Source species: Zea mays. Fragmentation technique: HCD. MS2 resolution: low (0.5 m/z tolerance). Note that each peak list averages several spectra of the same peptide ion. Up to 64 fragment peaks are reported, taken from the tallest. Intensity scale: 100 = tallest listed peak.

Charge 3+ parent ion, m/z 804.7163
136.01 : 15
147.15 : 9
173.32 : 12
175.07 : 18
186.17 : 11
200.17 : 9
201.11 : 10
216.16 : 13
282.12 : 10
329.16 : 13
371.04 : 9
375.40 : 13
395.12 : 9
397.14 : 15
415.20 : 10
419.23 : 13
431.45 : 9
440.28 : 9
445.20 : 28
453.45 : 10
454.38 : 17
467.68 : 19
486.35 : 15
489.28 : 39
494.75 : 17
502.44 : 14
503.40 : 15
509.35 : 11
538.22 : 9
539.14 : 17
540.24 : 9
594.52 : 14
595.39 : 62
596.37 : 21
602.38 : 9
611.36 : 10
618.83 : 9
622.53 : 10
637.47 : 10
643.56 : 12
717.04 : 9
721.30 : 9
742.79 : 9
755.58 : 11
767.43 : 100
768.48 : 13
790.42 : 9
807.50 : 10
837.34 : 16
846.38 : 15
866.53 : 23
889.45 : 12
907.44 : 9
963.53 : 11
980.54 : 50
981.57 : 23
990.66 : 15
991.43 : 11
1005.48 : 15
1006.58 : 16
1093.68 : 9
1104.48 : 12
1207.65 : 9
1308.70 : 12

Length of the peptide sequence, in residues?
Residues: 22.

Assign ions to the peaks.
{"175.07": "y1", "538.22": "y4", "595.39": "y5", "767.43": "y7", "866.53": "y8", "980.54": "y9", "1093.68": "y10", "1207.65": "y11", "1308.70": "y12", "201.11": "b2", "837.34": "b7", "467.68": "b8++", "1005.48": "b9", "503.40": "b9++", "1104.48": "b10", "717.04": "b13++", "963.53": "y9-NH3", "907.44": "b9-H3PO4", "454.38": "b9-H3PO4++", "1006.58": "b10-H3PO4", "594.52": "b11-H2O++", "611.36": "b12-H3PO4++", "596.37": "y5 M+1", "768.48": "y7 M+1", "981.57": "y9 M+1"}

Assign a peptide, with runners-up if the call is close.
VTS(ph)FAHNPAVTNINVGDGYSIR
Est. probability: 95%

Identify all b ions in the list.
b2, b7, b8, b9, b10 and b13.

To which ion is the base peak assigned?
The annotation at m/z 767.43 is y7, which stands for the last 7 residues (GDGYSIR), charge 1+.